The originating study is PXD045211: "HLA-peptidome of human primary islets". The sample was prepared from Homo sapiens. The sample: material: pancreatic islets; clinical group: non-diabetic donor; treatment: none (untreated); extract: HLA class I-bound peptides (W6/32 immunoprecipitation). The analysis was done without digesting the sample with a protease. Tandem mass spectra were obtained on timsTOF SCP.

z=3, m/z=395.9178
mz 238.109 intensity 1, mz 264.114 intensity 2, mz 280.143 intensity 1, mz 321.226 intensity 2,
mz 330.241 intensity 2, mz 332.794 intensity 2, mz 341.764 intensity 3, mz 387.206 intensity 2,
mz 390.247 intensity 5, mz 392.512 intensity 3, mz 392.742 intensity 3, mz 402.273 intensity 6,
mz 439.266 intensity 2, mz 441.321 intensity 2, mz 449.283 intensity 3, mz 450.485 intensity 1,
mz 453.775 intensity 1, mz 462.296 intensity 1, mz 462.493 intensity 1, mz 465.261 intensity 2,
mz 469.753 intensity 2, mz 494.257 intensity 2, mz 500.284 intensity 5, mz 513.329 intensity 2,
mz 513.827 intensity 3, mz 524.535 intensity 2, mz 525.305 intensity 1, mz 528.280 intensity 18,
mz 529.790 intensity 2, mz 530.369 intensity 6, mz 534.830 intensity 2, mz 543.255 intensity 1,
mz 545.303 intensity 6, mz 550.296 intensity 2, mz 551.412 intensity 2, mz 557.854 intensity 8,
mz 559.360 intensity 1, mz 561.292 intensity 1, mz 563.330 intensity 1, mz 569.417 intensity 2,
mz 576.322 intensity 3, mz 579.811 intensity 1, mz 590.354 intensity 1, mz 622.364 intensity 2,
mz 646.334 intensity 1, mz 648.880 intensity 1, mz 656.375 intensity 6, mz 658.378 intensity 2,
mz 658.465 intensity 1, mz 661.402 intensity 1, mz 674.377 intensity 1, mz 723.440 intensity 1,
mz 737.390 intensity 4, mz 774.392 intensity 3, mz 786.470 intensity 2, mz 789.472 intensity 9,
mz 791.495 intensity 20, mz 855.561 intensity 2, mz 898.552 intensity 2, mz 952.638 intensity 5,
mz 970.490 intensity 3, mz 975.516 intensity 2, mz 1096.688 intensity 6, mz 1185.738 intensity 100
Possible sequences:
1) RELEKKLKAA (confidence 99%)
Modifications: none | Precursor error: +6.3 ppm | Intensity explained: 54% | Bonds covered: 6 of 9 | Organism: Homo sapiens
Interpreted peaks: precursor = 1185.738, b(4) = 528.280, y(5) = 530.369, b(9) = 1096.688, y(4) = 402.273, b(5) = 656.375, a(4) = 500.284, b(6)(2+) = 392.742, b(7)(2+) = 449.283, b(8)(2+) = 513.329, y(6)-NH3(2+) = 321.226, y(6) = 658.465